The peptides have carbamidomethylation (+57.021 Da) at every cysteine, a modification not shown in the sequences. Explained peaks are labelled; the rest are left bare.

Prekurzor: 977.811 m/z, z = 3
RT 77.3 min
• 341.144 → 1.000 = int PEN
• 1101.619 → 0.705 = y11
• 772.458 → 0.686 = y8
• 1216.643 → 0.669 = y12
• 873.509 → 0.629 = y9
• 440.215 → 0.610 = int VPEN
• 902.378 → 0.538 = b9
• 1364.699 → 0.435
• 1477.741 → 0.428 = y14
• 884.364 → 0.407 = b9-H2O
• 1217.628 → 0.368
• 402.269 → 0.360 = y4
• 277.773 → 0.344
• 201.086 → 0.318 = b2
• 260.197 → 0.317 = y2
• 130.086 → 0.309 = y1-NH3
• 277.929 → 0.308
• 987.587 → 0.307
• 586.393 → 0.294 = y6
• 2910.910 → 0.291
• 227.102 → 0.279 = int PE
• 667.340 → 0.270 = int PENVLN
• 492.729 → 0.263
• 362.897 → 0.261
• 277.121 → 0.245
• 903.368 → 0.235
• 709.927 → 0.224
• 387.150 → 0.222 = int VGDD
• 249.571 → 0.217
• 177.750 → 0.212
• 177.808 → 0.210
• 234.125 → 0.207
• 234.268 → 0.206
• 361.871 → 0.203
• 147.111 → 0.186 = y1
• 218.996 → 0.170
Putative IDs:
  EAVGDDESVPENVLNFDDLTADALAALK, 90%
Share of listed intensity explained: 64%
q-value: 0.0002
Protein match: Serine--tRNA ligase, cytoplasmic (Sars1, P26638)
Precursor neutral mass: 2930.411 Da

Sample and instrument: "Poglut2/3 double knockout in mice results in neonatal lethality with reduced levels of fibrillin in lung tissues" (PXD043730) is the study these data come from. The sample was prepared from Mus musculus. Proteolysis: trypsin. Run on Q Exactive, fragmented with HCD.